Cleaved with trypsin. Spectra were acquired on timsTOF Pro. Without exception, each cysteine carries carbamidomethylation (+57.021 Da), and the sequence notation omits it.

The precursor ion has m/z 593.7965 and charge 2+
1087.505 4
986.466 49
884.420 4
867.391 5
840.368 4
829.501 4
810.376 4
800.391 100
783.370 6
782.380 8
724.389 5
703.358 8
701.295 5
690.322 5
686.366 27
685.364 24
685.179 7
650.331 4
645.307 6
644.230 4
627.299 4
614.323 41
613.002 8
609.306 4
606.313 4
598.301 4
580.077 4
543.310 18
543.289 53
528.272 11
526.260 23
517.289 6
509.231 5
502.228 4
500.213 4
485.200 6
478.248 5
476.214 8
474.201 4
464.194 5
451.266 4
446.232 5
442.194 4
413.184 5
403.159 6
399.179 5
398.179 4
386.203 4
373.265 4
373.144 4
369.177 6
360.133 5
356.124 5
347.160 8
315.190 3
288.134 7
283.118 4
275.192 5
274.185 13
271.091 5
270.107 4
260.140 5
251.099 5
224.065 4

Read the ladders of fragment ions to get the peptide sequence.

Precursor: m/z 593.7965; charge: 2+; neutral mass: 1185.578 Da.

y-ion series, C-terminus onward, starting at 19.018 (water plus a proton):
y2 274.185: +255.167 = maybe R + V; order not shown
y4 446.232: +172.047 = maybe D + G; order not shown
y5 543.289: +97.057 = P
y6 614.323: +71.034 = A
y7 685.364: +71.041 = A
y8 800.391: +115.027 = D
y9 986.466: +186.075 = W
y10 1087.505: +101.039 = T
How far from the last y ion to MH+? 99.08 = V

What the steps support is VTWDAAP<172.047><255.167>; they leave the rest open.

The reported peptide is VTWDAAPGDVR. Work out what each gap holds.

GD accounts for the 172.047 gap (calc. 172.048).
VR accounts for the 255.167 gap (calc. 255.170).
The whole peptide comes to 1185.578 Da, against 1185.578 measured.

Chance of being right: 99%
Assignments:
274.185 y2+
446.232 y4+
543.289 y5+
614.323 y6+
685.364 y7+
800.391 y8+
986.466 y9+
1087.505 y10+
502.228 b4+
526.260 y5-NH3+
782.380 y8-H2O+
783.370 y8-NH3+
260.140 TW-CO internal
270.107 PGD internal
288.134 TW internal
369.177 PGDV internal
403.159 TWD internal